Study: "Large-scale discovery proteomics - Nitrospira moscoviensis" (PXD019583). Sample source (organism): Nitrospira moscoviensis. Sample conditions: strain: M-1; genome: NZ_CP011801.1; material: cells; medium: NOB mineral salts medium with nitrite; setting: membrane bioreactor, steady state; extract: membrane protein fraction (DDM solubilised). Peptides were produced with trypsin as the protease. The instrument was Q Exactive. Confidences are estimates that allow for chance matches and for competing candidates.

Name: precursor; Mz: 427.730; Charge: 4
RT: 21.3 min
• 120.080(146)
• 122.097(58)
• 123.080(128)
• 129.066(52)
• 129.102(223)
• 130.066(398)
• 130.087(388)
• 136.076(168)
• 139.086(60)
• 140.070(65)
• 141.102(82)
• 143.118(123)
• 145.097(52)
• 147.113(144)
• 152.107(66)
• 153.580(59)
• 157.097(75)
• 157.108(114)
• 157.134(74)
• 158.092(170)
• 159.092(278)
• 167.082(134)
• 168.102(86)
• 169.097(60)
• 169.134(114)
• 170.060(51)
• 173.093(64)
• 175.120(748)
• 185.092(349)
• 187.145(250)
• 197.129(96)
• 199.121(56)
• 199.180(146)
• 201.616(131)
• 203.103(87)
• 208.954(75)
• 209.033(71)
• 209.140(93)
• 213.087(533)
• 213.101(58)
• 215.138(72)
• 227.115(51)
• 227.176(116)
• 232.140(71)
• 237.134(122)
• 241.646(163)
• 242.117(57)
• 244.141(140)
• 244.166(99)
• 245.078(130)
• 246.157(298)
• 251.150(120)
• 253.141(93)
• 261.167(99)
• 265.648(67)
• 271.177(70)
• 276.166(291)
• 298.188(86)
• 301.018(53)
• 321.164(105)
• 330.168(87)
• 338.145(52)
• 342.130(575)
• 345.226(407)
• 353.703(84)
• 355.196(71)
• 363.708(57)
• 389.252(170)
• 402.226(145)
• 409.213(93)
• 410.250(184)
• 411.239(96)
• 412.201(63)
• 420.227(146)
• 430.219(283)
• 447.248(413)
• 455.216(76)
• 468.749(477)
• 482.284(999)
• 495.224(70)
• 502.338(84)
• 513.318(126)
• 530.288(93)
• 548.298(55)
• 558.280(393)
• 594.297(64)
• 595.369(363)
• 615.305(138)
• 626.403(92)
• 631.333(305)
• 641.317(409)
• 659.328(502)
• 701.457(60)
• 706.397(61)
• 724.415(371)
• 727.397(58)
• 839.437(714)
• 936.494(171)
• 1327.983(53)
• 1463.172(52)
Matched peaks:
mz,ion
157.108,y1-H2O
158.092,y1-NH3
159.092,W immonium
175.120,y1
185.092,int. PD-CO
187.145,int. TL-CO
197.129,int. TL-H2O
209.140,int. HV-CO
213.087,int. PD
215.138,int. TL
227.115,b2-NH3
237.134,int. HV
241.646,y4^2+
244.141,b2
245.078,int. DE
246.157,y2
251.150,int. IH
298.188,y5^2+
321.164,b5-H2O^2+
330.168,b5^2+
342.130,int. PDE
345.226,y3
353.703,y6-H2O^2+
402.226,a3
420.227,y7^2+
430.219,b3
455.216,int. LPDE
468.749,y8^2+
482.284,y4
495.224,int. DEIH
530.288,a4
558.280,b4
595.369,y5
631.333,y11-NH3^2+
641.317,b5-H2O
659.328,b5
706.397,y6-H2O
724.415,y6
839.437,y7
936.494,y8
Candidates:
#1 RSWQTLPDEIHVAR, probability 0.99
Mods: none | Share of listed intensity explained: 62% | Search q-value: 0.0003 | Source protein: Uncharacterized protein (NITMOv2_3176, A0A0K2GF38) | Position in protein: 424-437 | Taxon: Nitrospira moscoviensis | Order not fixed by the main ion series: R1-S2